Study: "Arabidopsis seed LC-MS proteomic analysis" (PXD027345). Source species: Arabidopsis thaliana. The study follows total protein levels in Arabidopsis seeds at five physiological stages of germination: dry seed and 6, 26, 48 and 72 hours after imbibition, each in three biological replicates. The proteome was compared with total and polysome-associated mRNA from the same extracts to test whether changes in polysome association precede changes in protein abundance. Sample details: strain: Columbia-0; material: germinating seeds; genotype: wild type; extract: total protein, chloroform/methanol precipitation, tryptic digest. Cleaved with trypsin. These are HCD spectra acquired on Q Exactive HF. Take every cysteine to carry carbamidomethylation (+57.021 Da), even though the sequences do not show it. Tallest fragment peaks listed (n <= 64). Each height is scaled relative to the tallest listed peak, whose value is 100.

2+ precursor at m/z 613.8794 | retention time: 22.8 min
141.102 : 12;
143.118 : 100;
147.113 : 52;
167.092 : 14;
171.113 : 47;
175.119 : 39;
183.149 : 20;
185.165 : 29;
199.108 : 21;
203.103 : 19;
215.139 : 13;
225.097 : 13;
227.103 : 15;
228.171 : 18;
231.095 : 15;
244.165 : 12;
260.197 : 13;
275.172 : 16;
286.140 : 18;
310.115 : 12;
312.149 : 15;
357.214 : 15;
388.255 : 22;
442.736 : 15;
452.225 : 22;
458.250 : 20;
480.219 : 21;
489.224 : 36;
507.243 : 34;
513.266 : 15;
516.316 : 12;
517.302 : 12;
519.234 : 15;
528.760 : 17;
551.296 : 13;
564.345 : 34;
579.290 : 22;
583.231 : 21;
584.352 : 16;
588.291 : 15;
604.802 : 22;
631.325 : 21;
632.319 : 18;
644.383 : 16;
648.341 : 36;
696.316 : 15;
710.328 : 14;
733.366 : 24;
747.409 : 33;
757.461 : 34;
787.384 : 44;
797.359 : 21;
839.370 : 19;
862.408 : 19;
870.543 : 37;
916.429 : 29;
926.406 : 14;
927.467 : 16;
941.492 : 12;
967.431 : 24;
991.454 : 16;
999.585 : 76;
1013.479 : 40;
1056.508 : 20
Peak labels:
ion	m/z
y1	147.113
y3	275.172
y4	388.255
y5	516.316
y7	757.461
y8	870.543
y9	999.585
y10++	564.345
b2	228.171
b3	357.214
Sequence: VKELLQQLGAK (0.99)
Mods: none | Molecular formula: C55H99N15O16 | Calculated monoisotopic mass: 1225.7394 Da | Mass error: +3.9 ppm | Share of listed intensity explained: 21% | Backbone bonds with an ion: 8 of 10 | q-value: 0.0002 | From protein: Glutaredoxin-C2 (GRXC2, Q9FNE2) | Location: 29-39
Further peaks fit a co-eluting peptide: GLDGHVMEQLK, charge 2, m/z 613.81; its peaks: b2 171.113, y2 260.197, b3 286.140, b5 480.219, y4 517.302, b6 579.290, y5 648.341, b7 710.328, y6 747.409, b8 839.370, y8 941.492, b9 967.431